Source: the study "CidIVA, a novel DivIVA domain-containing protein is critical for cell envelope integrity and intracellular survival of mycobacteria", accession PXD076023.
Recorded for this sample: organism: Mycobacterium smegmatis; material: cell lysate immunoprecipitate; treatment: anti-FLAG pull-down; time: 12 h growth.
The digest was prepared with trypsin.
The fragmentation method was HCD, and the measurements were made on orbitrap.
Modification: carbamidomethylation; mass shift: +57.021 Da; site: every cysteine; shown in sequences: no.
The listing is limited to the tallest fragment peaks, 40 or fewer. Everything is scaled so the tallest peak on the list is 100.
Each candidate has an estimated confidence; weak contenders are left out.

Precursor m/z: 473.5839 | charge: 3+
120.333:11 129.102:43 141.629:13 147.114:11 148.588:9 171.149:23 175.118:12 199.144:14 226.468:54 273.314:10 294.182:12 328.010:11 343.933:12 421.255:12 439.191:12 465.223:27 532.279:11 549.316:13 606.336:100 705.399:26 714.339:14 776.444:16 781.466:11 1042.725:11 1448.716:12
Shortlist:
1. VVDGSGQAVGGAFVR (confidence 99%)
PTMs: none
Formula: C61H99N19O20
Theoretical neutral mass: 1417.7314 Da
Mass error: -1.1 ppm
Backbone bonds with an ion: 7 of 14
Precursor neutral mass: 1417.730 Da
Order taken from the database: D3-Q7, G11-A12, F13-V14
Interpreted peaks:
175.118,y1
421.255,y3
549.316,y5
606.336,y6
705.399,y7
776.444,y8
199.144,b2
714.339,b8
532.279,y5-NH3
171.149,a2